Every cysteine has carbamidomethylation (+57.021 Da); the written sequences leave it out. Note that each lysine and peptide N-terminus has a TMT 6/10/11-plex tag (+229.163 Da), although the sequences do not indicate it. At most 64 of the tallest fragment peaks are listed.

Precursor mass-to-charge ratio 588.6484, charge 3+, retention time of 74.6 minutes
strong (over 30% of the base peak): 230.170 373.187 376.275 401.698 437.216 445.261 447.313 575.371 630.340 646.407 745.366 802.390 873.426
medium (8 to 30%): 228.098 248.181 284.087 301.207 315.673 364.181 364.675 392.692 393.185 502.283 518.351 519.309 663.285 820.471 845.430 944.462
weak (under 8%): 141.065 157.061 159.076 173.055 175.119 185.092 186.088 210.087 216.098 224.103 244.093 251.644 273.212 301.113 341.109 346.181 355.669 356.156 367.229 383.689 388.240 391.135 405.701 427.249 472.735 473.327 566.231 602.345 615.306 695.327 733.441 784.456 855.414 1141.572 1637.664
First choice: ASGGQDGAASSAGAAK
Reliability: 99%
Mods: only the fixed ones; Molecular formula: C66[13C]8H124N20[15N]2O27; Precursor mass error: +1.0 ppm; Bond coverage: 15 of 15; From protein: Nucleolar pre-ribosomal-associated protein 1 (URB1, O60287); Protein's organism: Homo sapiens; Neutral mass: 1762.923 Da; Stretches of unproven order: none
Annotation: internal-AS-H2O 141.065 | internal-AS 159.076 | internal-DG 173.055 | internal-GQ 186.088 | internal-SAG 216.098 | tag ion 230.170 | internal-QD 244.093 | a1 273.212 | internal-GQD 301.113 | b1 301.207 | y1 376.275 | b2 388.240 | b3-H2O 427.249 | b3 445.261 | y2 447.313 | b4 502.283 | y3 518.351 | y4 575.371 | a5 602.345 | b5 630.340 | y5 646.407 | y6 733.441 | b6 745.366 | b7 802.390 | y7 820.471 | a8 845.430 | b8-H2O 855.414 | b8 873.426 | b9 944.462

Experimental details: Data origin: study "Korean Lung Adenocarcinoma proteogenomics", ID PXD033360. In terms of species, the sample is from Homo sapiens. Protein cleavage by trypsin. Recorded with HCD fragmentation (instrument: Q Exactive).